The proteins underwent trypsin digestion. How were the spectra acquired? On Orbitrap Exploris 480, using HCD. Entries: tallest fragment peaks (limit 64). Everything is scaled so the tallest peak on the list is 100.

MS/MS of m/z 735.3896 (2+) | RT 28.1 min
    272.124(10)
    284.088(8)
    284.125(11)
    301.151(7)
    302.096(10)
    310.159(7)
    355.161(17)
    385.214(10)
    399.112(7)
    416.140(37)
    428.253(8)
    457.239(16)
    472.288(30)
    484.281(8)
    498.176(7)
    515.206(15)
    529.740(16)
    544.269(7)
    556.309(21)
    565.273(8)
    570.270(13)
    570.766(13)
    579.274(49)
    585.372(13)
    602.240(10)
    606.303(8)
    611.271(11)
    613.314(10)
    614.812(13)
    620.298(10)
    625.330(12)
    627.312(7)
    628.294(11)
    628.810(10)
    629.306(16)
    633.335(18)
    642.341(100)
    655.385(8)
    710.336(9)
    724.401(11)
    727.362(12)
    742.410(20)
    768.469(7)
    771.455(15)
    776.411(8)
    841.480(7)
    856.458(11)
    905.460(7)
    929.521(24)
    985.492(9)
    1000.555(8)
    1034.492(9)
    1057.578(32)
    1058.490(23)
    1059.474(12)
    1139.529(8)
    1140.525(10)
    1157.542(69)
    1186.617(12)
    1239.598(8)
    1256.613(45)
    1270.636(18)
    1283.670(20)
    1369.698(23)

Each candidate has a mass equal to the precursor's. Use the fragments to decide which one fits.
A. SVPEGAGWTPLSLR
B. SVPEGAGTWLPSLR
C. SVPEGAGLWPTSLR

SVPEGAGTWLPSLR, option B.

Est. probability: 99%
Peaks accounted for: y12++ (642.341) | y10 (1057.578) | y4 (472.288) | y8 (929.521) | y12 (1283.670) | y12-H2O++ (633.335) | internal PEGA (355.161) | y6 (771.455) | y5 (585.372) | y11 (1186.617) | internal PEG (284.125) | y9 (1000.555)